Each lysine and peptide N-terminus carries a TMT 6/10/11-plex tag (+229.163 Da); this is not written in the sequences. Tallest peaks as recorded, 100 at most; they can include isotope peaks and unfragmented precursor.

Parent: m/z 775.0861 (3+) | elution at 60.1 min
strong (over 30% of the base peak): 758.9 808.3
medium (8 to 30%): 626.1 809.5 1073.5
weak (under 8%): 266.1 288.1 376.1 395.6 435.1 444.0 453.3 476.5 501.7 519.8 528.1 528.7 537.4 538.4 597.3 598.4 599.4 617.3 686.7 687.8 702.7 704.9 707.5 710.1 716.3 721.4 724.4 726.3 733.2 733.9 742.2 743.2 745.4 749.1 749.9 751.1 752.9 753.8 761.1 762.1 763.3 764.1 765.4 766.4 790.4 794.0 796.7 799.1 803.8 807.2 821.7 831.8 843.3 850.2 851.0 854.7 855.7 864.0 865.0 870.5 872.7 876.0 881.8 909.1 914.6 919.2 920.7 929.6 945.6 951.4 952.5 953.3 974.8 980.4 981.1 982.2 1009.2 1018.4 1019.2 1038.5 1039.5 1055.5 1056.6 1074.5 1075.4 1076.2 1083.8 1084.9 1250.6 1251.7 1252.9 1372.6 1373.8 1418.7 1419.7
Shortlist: {"TGFTATPPAPDSPQEPLVLR": "high, 99%"}
Formula: C102[13C]4H168N25[15N]O32 | Theoretical neutral mass: 2322.2423 Da | Precursor error: -2.5 ppm | Matched intensity: 60% | Cleavages seen: 6 of 19 | Species: Homo sapiens
Annotated peaks:
y2 288.1
y5 597.3
y5 isotope 598.4
y11^2+ 626.1
b12^2+ 686.7
y13^2+ 710.1
y14^2+ 758.9
b6 808.3
b6 isotope 809.5
b15^2+ 864.0
y8 951.4
y8 isotope 952.5
b9 1073.5
b9 isotope 1074.5
y11 1250.6

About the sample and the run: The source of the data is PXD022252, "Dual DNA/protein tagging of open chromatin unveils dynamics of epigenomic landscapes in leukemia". Organism of origin: Homo sapiens. Biotin-labelled nuclear lysates enriched on streptavidin beads, on-bead LysC/trypsin digestion, TMT labelling, pooling, basic reversed-phase fractionation into 24 fractions; nanoLC on Accucore C18, Orbitrap Fusion with SPS-MS3 TMT quantification. Conditions of this sample: material: nuclear lysate; extract: streptavidin enrichment of biotin-tagged chromatin proteins. Proteins were cut into peptides with trypsin. The instrument in this experiment was LTQ Orbitrap; ions were fragmented by CID. MS2 resolution: low (0.5 m/z tolerance).